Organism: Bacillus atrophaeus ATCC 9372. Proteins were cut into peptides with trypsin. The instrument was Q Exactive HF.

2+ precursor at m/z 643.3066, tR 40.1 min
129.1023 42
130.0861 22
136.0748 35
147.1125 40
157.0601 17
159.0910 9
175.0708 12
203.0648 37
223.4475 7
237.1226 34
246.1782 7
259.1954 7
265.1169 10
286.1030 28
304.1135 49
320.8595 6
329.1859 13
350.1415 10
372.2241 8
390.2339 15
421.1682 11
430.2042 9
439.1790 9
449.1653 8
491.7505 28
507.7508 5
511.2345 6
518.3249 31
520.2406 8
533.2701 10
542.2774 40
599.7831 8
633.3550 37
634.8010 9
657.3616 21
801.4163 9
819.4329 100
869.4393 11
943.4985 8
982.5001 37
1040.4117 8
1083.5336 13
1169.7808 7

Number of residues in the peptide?
11 amino acid residues.

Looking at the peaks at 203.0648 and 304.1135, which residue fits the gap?
The spacing of 101.0487 matches threonine (T), whose residue mass is 101.0477.

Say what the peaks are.
ion	m/z
y1-18	129.1023
y1-17	130.0861
imm(Y)	136.0748
y1	147.1125
imm(W)	159.0910
a2	175.0708
b2	203.0648
int(TY-28)	237.1226
y2	246.1782
int(TY)	265.1169
b3-18	286.1030
b3	304.1135
y4-18	372.2241
y4	390.2339
int(WDK)	430.2042
b4-18	449.1653
y8^2	491.7505
y5	518.3249
y9-18^2	533.2701
y9^2	542.2774
y10^2	599.7831
y6	633.3550
prec-17^2	634.8010
y7-18	801.4163
y7	819.4329
y8	982.5001
b9	1040.4117
y9	1083.5336

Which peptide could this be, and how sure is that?
SDTYWDKGSVK, very high, 99%

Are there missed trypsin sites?
Uncut after K7; total 1.

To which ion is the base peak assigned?
The signal at m/z 819.4329 corresponds to y7, namely the last 7 residues (WDKGSVK), charge 1+.

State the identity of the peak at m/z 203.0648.
You are looking at b2 at m/z 203.0648, which corresponds to the first 2 residues (SD), charge 1+.